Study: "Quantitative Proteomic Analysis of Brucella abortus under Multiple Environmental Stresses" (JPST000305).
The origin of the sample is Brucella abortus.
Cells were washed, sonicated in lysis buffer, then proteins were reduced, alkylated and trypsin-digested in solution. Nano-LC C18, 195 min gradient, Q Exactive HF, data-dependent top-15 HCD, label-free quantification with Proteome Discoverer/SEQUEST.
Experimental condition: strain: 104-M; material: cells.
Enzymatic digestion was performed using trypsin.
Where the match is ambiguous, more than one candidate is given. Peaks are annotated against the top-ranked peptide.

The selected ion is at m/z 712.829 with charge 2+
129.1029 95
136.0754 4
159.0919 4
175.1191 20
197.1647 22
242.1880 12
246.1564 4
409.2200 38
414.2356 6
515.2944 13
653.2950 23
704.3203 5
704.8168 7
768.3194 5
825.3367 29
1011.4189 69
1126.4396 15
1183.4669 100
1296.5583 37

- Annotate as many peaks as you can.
  175.1191 y1 +R | 246.1564 y2 +A | 409.2200 y3 +Y | 653.2950 y5 +ED | 768.3194 y6 +D | 825.3367 y7 +G | 1011.4189 y8 +W | 1126.4396 y9 +D | 1183.4669 y10 +G | 1296.5583 y11 +I | 242.1880 b2 +KI | 414.2356 b4 +GD | 704.3203 p-NH3++ | 136.0754 imm Y | 159.0919 imm W | 704.8168 p-NH3++ iso1

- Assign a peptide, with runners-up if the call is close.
  KIGDWGDEDYAR
Assignment confidence: almost certain, 99%

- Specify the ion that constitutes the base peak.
  m/z 1183.4669: y10, the last 10 residues (GDWGDEDYAR), charge 1+.

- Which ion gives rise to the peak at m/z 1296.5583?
  For m/z 1296.5583, the assignment is y11: the last 11 residues (IGDWGDEDYAR), charge 1+.

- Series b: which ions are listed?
  b2 and b4.

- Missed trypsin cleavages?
  1 found, after K1.